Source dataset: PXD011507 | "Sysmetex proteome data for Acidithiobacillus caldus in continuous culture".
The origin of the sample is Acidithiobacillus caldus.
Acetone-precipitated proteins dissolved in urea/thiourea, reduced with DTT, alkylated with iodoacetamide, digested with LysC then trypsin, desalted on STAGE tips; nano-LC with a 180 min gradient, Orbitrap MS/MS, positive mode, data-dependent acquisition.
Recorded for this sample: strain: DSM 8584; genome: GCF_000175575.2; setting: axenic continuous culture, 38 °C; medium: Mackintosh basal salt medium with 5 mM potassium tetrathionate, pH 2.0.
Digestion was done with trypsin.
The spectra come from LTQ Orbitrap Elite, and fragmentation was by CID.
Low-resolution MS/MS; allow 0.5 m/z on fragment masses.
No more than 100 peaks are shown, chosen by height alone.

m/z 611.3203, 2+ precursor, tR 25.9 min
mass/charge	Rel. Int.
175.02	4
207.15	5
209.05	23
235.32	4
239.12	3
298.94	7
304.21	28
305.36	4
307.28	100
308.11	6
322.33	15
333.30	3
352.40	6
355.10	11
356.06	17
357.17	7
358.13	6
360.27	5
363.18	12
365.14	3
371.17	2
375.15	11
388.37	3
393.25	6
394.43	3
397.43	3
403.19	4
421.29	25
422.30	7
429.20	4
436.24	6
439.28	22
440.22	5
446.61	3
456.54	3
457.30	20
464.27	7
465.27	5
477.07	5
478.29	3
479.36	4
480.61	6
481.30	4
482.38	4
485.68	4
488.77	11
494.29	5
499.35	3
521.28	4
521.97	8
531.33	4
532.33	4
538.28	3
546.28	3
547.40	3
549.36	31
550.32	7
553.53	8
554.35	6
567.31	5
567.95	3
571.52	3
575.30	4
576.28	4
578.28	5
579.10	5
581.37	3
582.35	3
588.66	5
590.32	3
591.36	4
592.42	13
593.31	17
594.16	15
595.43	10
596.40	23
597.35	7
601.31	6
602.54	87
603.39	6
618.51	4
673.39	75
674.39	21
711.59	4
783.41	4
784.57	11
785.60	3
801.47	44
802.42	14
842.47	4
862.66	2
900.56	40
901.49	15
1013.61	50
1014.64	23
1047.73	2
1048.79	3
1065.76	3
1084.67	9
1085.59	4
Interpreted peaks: {"602.54": "precursor-H2O²⁺", "673.39": "y6", "1013.61": "y9", "801.47": "y7", "900.56": "y8", "549.36": "b5", "304.21": "b3-H2O", "421.29": "b4", "209.05": "b2", "1014.64": "y9 13C", "674.39": "y6 13C", "322.33": "b3", "901.49": "y8 13C", "802.42": "y7 13C", "488.77": "b9²⁺", "1084.67": "y10", "422.30": "b4 13C", "550.32": "b5 13C", "360.27": "y3", "783.41": "y7-H2O", "1085.59": "y10 13C", "576.28": "y5", "532.33": "b5-NH3", "531.33": "b5-H2O", "1047.73": "b10"}
Interpretation: HALVQPSENAR
Estimated confidence: 99%
Also possible: nothing close
Calculated mass: 1220.6262 Da | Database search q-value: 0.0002 | Residues whose order the peaks leave open: S7-E8